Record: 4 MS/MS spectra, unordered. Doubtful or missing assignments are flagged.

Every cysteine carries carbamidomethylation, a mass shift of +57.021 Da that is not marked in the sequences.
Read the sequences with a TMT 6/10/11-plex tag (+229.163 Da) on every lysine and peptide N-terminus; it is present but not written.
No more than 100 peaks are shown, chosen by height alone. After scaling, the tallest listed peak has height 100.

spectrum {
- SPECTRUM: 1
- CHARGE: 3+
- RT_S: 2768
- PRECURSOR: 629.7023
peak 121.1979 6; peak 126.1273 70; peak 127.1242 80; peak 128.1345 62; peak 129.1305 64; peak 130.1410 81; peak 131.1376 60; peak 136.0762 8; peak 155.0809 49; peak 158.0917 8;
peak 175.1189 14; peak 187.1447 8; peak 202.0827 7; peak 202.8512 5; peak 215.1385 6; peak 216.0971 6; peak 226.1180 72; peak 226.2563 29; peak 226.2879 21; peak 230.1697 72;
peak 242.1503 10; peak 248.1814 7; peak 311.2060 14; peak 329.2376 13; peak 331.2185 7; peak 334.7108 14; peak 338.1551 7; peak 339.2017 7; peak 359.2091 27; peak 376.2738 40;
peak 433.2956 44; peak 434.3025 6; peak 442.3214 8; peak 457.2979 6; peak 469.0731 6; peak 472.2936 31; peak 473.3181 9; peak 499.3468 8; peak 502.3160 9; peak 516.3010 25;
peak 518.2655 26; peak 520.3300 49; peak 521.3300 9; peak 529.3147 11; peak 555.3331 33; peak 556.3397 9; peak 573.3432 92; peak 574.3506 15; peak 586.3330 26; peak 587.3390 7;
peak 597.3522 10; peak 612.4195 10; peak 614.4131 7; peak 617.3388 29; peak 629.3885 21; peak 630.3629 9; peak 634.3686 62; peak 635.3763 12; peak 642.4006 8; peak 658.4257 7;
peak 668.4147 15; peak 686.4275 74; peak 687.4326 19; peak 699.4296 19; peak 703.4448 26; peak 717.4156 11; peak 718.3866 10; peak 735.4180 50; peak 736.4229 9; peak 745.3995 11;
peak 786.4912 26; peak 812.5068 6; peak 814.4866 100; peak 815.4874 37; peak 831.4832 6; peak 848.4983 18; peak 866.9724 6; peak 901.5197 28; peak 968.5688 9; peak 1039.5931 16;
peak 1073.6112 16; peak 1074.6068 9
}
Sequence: ELTLQPGALTNSGK
ID confidence: 99%
Could also be: nothing close
Modified residues: only the fixed ones | Bond coverage: 12 of 13 | Taxon: Homo sapiens
Peak labels:
* 126.1273 = reporter
* 127.1242 = reporter
* 128.1345 = reporter
* 129.1305 = reporter
* 130.1410 = reporter
* 131.1376 = reporter
* 155.0809 = int(PG)
* 187.1447 = int(LT-CO)
* 202.0827 = int(NS)
* 215.1385 = int(LT)
* 216.0971 = int(TN)
* 226.1180 = int(QP)
* 230.1697 = tag ion
* 242.1503 = int(LQ)
* 331.2185 = a1
* 339.2017 = int(LQP)
* 359.2091 = b1
* 376.2738 = y1
* 433.2956 = y2
* 434.3025 = y2 isotope
* 472.2936 = b2
* 502.3160 = y3-H2O
* 520.3300 = y3
* 521.3300 = y3 isotope
* 555.3331 = b3-H2O
* 556.3397 = b3-H2O isotope
* 573.3432 = b3
* 574.3506 = b3 isotope
* 617.3388 = y4-NH3
* 634.3686 = y4
* 635.3763 = y4 isotope
* 668.4147 = b4-H2O
* 686.4275 = b4
* 687.4326 = b4 isotope
* 717.4156 = y5-H2O
* 718.3866 = y5-NH3
* 735.4180 = y5
* 736.4229 = y5 isotope
* 786.4912 = a5
* 814.4866 = b5
* 815.4874 = b5 isotope
* 831.4832 = y6-NH3
* 848.4983 = y6
* 901.5197 = y7-H2O
* 968.5688 = b7
* 1039.5931 = b8
* 1073.6112 = y9
* 1074.6068 = y9 isotope

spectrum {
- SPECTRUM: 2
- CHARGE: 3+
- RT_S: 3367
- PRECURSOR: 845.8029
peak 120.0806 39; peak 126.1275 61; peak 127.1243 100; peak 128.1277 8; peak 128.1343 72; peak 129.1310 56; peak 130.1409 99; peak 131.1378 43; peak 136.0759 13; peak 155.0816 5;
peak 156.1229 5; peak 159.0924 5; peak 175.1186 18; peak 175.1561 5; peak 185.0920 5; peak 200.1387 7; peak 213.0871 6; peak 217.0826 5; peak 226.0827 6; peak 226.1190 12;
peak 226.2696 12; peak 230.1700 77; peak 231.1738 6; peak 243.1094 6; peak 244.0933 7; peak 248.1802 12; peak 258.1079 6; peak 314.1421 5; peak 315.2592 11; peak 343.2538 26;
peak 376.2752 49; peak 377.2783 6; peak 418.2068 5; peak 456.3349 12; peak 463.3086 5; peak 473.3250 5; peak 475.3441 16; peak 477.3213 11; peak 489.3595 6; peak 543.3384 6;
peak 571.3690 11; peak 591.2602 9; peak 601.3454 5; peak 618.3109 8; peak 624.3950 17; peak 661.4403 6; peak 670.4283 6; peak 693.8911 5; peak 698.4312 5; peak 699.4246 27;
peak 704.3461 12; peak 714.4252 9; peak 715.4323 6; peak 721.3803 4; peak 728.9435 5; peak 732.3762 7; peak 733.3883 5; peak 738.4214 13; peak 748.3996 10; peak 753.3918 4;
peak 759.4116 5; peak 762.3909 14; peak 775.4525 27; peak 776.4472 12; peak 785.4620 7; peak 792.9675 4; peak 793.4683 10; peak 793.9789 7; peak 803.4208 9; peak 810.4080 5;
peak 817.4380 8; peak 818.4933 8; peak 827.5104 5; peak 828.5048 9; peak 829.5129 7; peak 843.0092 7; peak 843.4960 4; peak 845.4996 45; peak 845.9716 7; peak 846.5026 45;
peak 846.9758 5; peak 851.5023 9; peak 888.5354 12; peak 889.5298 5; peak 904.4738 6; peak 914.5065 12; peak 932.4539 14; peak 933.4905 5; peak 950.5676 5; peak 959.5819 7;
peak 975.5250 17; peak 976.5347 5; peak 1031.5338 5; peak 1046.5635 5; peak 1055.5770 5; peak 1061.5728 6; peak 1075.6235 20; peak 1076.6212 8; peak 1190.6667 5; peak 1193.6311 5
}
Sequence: LIDFGIANQMQPDTTSVVK
ID confidence: 99%
Could also be: nothing close
Modified residues: only the fixed ones | Bond coverage: 10 of 18 | Taxon: Homo sapiens
Peak labels:
* 120.0806 = Imm-F
* 126.1275 = reporter
* 127.1243 = reporter
* 128.1277 = reporter
* 128.1343 = reporter
* 129.1310 = reporter
* 130.1409 = reporter
* 131.1378 = reporter
* 230.1700 = tag ion
* 231.1738 = tag ion isotope
* 315.2592 = a1
* 343.2538 = b1
* 376.2752 = y1
* 377.2783 = y1 isotope
* 456.3349 = b2
* 475.3441 = y2
* 571.3690 = b3
* 661.4403 = y4
* 775.4525 = b5
* 888.5354 = b6
* 959.5819 = b7
* 1031.5338 = y17-H2O++
* 1075.6235 = y8
* 1076.6212 = y8 isotope

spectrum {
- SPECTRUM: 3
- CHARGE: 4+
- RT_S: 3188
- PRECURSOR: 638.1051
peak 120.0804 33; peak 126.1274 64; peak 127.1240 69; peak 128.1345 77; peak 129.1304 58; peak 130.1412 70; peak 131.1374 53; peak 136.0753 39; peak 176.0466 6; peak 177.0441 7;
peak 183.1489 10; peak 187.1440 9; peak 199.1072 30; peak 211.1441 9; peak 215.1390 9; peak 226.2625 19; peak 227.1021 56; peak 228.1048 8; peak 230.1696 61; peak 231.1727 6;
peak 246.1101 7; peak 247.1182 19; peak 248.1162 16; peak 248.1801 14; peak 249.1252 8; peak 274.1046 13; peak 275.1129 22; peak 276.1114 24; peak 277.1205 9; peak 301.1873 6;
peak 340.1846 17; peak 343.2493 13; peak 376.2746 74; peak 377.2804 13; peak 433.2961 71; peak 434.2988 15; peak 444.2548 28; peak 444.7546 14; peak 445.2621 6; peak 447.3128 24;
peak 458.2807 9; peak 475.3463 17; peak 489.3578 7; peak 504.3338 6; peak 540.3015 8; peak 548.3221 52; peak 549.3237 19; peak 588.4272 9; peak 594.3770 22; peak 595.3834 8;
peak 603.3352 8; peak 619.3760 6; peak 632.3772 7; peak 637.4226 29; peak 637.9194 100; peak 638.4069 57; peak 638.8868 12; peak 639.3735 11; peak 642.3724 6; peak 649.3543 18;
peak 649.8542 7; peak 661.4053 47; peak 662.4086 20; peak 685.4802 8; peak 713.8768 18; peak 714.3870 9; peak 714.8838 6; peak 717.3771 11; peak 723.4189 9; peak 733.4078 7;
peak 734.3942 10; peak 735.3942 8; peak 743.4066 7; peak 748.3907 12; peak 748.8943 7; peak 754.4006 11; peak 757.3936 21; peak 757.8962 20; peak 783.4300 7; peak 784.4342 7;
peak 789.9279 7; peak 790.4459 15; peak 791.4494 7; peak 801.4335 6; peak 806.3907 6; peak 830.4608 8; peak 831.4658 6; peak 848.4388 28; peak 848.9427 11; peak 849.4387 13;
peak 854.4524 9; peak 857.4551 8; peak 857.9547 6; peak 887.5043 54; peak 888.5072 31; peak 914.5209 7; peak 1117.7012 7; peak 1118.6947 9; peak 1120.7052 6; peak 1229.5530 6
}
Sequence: LERPFQPAEESVTLEFAK
ID confidence: 99%
Could also be: nothing close
Modified residues: only the fixed ones | Bond coverage: 9 of 17 | Taxon: Homo sapiens
Peak labels:
* 120.0804 = Imm-F
* 126.1274 = reporter
* 127.1240 = reporter
* 128.1345 = reporter
* 129.1304 = reporter
* 130.1412 = reporter
* 131.1374 = reporter
* 230.1696 = tag ion
* 231.1727 = tag ion isotope
* 343.2493 = b1
* 376.2746 = y1
* 377.2804 = y1 isotope
* 447.3128 = y2
* 540.3015 = b7-H2O++
* 594.3770 = y3
* 595.3834 = y3 isotope
* 649.3543 = b9++
* 649.8542 = b9++ isotope
* 713.8768 = b10++
* 723.4189 = y4
* 748.3907 = b11-H2O++
* 748.8943 = b11-H2O++ isotope
* 757.3936 = b11++
* 757.8962 = b11++ isotope
* 848.4388 = b13-H2O++
* 848.9427 = b13-H2O++ isotope
* 849.4387 = b13-H2O++ 2nd isotope
* 857.4551 = b13++
* 857.9547 = b13++ isotope

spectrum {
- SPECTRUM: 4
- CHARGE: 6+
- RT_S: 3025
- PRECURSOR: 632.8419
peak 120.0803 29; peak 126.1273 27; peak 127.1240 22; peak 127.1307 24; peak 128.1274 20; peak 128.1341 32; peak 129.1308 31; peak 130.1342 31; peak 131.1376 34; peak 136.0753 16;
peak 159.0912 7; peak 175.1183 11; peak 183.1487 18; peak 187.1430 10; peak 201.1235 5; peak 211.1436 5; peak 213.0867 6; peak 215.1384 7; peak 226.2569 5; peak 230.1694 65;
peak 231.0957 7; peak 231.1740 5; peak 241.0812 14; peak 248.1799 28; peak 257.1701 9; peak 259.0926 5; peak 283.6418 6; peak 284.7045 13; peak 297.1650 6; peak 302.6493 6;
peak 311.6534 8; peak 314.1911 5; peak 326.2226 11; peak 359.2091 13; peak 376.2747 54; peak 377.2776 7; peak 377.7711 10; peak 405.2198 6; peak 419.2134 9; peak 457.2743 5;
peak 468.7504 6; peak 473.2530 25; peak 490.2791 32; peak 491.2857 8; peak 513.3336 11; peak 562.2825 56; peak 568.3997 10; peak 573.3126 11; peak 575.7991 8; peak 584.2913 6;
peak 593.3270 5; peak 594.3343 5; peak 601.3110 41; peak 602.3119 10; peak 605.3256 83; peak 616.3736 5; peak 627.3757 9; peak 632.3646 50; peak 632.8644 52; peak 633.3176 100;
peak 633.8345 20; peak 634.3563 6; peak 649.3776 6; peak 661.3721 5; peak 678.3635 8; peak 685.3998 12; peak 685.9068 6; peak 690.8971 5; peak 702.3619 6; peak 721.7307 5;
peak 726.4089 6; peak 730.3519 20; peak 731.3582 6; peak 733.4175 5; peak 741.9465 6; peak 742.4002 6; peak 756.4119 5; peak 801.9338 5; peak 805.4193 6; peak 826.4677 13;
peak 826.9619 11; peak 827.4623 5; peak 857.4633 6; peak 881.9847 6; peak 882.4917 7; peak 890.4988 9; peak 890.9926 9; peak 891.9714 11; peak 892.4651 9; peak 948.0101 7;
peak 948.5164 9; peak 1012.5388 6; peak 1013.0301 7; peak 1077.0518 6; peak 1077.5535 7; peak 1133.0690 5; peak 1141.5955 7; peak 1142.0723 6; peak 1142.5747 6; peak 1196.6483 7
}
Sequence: no reliable match

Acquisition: Derived from Homo sapiens. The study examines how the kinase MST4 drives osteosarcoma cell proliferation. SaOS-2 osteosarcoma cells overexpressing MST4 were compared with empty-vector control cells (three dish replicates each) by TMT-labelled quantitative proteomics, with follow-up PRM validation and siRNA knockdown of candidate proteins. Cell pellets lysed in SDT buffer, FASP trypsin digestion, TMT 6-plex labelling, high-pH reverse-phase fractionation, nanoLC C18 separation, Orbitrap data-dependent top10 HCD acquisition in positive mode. Sample details: strain: SaOS-2; material: osteosarcoma cells; tmt mix: MST4 overexpression and empty vector control, three replicates each. The protease used was trypsin. Tandem mass spectra were obtained on Orbitrap Fusion by means of HCD fragmentation.